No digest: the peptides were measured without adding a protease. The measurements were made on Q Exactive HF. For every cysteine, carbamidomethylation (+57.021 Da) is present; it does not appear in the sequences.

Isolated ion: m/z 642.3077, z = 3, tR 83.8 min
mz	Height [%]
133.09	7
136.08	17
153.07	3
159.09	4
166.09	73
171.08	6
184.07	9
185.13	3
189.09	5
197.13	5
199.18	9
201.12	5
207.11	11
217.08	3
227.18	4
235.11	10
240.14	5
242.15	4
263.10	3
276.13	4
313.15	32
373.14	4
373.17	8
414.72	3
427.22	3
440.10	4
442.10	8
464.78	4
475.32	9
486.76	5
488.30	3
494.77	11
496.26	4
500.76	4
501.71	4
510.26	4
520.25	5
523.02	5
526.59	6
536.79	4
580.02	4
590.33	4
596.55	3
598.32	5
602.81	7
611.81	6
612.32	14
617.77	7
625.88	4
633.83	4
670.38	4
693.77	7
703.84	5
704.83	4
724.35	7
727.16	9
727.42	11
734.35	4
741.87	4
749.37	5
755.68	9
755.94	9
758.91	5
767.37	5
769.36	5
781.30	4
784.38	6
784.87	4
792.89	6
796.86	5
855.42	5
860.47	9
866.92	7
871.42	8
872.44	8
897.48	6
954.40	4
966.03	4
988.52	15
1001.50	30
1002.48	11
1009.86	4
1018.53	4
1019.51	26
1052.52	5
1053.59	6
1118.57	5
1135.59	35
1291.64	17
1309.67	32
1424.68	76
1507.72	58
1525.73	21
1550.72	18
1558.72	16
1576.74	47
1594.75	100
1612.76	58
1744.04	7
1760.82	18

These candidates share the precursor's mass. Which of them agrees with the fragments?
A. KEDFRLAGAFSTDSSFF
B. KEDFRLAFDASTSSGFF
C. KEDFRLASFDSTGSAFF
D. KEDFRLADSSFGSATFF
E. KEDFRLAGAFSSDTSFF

E, which is KEDFRLAGAFSSDTSFF. b and y ion matches: 11 for A, 6 for B, 6 for C, 6 for D and 13 for E.

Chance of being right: 0.99
Identified fragments: [(166.09, "y1 +F"), (313.15, "y2 +F"), (373.17, "b3 +KED"), (520.25, "b4 +F"), (860.47, "b7 +RLA"), (988.52, "b9 +GA"), (494.77, "b9^2+"), (1135.59, "b10 +F"), (611.81, "b11^2+ +S"), (1309.67, "b12 +S"), (1424.68, "b13 +D"), (1525.73, "b14 +T"), (1612.76, "b15 +S"), (240.14, "b2-H2O"), (1118.57, "b10-NH3"), (602.81, "b11-H2O^2+"), (1291.64, "b12-H2O"), (703.84, "b13-H2O^2+"), (1507.72, "b14-H2O"), (1594.75, "b15-H2O"), (871.42, "b16-H2O^2+"), (171.08, "int TS-H2O"), (185.13, "int LA"), (189.09, "int TS"), (207.11, "int FS-CO"), (217.08, "int DT"), (235.11, "int FS"), (242.15, "int LAG"), (263.10, "int DF"), (276.13, "int GAF"), (488.30, "int FRLA")]